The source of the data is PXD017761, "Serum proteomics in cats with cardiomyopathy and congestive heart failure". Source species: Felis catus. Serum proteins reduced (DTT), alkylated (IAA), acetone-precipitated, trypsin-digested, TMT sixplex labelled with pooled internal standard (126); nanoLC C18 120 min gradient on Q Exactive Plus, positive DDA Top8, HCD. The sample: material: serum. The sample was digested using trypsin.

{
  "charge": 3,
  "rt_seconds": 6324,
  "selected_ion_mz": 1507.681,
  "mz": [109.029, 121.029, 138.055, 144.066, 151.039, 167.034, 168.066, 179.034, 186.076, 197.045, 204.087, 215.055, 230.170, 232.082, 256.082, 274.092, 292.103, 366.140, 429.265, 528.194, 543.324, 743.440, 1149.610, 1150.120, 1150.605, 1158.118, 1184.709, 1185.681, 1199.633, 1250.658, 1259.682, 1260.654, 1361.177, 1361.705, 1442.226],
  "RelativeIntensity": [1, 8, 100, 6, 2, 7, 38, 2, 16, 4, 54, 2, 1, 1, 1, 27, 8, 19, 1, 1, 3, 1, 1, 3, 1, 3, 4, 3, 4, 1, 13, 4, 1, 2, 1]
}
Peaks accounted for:
543.324  y5
743.440  y7 +SL
1184.709  y12
429.265  b3 +[+229.1629]-AGA
138.055  HexNAc fragment oxonium
144.066  HexNAc fragment oxonium
168.066  HexNAc-2H2O oxonium
186.076  HexNAc-H2O oxonium
204.087  HexNAc oxonium
274.092  NeuAc-H2O oxonium
292.103  NeuAc oxonium
366.140  HexHexNAc oxonium
528.194  Hex2HexNAc oxonium
1158.118  Y0^2
1259.682  Y1^2
1442.226  Y3^2
230.170  tag ion
Proposed peptide: [+229.1629]-AGALC[+57.0215]LSN[+2204.7724]DTGLGLSLPASLR as its M+1 isotope
Probability: 90%
Other contenders: n/a
PTMs: a TMT 6/10/11-plex tag on the N-terminus, carbamidomethylation on C5 and an N-glycan of composition HexNAc4Hex5NeuAc2 on N8 | Calculated mass: 4519.0242 Da | Explained intensity: 86% | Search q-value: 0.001 | Protein's organism: Felis catus | Neutral mass: 4520.021 Da (M+1 peak) | Order not shown by the fragments: A1-A3, L4-D9, T10-L14, S15-L16, P17-R21